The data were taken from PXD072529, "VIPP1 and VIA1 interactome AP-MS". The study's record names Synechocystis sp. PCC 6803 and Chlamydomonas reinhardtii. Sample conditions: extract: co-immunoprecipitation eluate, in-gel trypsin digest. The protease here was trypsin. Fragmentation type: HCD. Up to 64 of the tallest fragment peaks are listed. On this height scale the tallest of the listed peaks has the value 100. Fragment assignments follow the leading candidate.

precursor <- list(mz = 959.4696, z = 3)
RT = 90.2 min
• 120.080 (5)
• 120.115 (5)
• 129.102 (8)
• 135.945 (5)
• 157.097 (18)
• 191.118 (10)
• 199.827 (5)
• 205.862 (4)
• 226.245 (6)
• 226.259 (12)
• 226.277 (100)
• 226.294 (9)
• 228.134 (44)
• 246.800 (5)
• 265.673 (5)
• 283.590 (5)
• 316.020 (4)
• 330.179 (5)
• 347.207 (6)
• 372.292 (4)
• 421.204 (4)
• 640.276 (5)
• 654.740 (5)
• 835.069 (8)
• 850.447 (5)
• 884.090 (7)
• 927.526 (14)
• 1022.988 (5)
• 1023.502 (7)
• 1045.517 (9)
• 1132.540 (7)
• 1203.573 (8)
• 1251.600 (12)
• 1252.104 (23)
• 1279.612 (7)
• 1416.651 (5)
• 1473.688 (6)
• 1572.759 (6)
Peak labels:
ion	m/z
y10	1045.517
y11 +S	1132.540
y12 +F	1279.612
y13 +H	1416.651
y14 +G	1473.688
y15 +V	1572.759
y20²⁺	1022.988
y24²⁺	1251.600
b2 +GV	157.097
b3 +A	228.134
a2	129.102
immonium F	120.080
y24²⁺ iso1	1252.104
Candidate sequences:
1. GVAFPTC(cam)VSANSIVGHFSPNSEDATALK	90%
Chemical formula: C125H194N34O42S | Precursor mass error: +2.1 ppm | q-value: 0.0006 | Taxon: Chlamydomonas reinhardtii | Measured neutral mass: 2875.387 Da